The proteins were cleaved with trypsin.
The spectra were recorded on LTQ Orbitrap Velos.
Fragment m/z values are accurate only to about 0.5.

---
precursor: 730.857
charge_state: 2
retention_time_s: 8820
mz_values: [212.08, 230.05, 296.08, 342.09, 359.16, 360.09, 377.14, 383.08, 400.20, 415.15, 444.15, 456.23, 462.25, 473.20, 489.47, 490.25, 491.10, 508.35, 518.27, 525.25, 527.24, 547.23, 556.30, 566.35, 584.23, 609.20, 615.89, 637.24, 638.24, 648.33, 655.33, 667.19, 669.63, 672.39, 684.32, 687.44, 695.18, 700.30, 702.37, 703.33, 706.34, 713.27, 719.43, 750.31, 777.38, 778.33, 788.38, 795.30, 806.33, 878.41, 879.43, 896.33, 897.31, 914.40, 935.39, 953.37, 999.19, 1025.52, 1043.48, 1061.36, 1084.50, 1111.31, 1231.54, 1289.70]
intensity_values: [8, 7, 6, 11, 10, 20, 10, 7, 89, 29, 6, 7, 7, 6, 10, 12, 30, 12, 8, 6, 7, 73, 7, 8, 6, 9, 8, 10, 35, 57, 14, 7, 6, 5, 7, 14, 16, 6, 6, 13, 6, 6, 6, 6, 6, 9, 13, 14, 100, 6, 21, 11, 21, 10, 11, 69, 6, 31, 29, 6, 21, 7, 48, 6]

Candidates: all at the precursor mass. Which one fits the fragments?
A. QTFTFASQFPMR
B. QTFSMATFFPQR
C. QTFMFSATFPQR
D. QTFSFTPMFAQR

It is C, QTFMFSATFPQR. Series b and y, matched ions: 7 for A, 11 for B, 17 for C and 6 for D.

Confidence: 0.99
What each peak is:
* 212.08 = b2-18
* 230.05 = b2
* 359.16 = b3-18
* 360.09 = b3-17
* 377.14 = b3
* 383.08 = y3-17
* 400.20 = y3
* 490.25 = b4-18
* 491.10 = b4-17
* 508.35 = b4
* 547.23 = y4
* 637.24 = b5-18
* 638.24 = b5-17
* 648.33 = y5
* 655.33 = b5
* 702.37 = y6-17
* 719.43 = y6
* 788.38 = y7-18
* 795.30 = b7-18
* 806.33 = y7
* 896.33 = b8-18
* 897.31 = b8-17
* 914.40 = b8
* 935.39 = y8-18
* 953.37 = y8
* 1043.48 = b9-18
* 1061.36 = b9
* 1084.50 = y9
* 1231.54 = y10